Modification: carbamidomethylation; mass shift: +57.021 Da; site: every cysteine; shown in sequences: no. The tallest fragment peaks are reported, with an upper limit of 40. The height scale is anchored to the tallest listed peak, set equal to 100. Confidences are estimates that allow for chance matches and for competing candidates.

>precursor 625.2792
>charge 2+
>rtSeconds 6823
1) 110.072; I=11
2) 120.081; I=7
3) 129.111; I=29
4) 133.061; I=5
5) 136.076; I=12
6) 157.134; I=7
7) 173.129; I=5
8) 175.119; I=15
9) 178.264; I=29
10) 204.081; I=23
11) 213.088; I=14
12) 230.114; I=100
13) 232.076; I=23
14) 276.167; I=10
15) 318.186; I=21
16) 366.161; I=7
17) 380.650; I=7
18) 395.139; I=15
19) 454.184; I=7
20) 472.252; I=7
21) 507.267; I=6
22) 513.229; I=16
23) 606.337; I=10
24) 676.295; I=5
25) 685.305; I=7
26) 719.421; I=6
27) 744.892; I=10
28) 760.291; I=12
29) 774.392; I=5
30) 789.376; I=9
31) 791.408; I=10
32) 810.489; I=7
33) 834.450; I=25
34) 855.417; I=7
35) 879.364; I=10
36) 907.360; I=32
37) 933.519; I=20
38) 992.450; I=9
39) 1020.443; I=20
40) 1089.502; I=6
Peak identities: {"y1": 133.061, "y2": 230.114, "y7": 855.417, "b2": 232.076, "b3": 395.139, "b6": 760.291, "b6^2": 380.650, "b7": 907.360, "b7^2": 454.184, "b8": 1020.443, "y2-17": 213.088, "a2": 204.081, "a7": 879.364, "a8": 992.450, "internal-PMH": 366.161, "internal-PMHF": 513.229, "imm. H": 110.072, "imm. F": 120.081, "imm. Y": 136.076}
Likeliest peptide: CAYPMHFIPN
Chance of being right: 0.99
Modified residues: only the fixed ones; Formula: C57H80N14O14S2; Calculated mass: 1248.5420 Da; Bonds covered: 6 of 9; Organism: Rhizobium etli; Specificity: one end was not made by the enzyme; Order taken from the database: C1-A2, P4-H6

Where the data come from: In terms of species, the sample is from Rhizobium etli CFN 42. Conditions of this sample: strain: CFN42; material: free-living cells; setting: free-living culture; time: 6 h growth; medium: minimal medium with ammonium chloride and succinate. The sample was digested using trypsin. Precursors were fragmented using HCD; instrument: LTQ.